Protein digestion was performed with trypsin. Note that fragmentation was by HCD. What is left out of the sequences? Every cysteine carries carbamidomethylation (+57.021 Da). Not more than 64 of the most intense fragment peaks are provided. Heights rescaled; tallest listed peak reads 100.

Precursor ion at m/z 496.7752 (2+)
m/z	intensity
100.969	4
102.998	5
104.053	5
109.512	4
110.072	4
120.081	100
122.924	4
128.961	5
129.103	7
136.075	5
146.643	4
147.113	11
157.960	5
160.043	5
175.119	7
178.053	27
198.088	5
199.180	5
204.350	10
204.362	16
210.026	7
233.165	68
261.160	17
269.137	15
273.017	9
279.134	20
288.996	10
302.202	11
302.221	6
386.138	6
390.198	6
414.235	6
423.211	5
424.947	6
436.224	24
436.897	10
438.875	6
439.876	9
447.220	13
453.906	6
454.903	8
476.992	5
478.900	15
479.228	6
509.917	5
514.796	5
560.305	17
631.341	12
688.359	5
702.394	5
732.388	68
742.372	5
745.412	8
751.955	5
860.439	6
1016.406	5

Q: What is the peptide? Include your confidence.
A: FLTALGNEK
Conf.: 99%
Could also be: n/a

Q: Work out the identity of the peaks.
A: 147.113 (y1 +K) | 390.198 (y3 +NE) | 447.220 (y4 +G) | 560.305 (y5 +L) | 631.341 (y6 +A) | 732.388 (y7 +T) | 261.160 (b2 +FL) | 129.103 (y1-18) | 414.235 (y8-18^2) | 233.165 (a2) | 120.081 (Imm-F)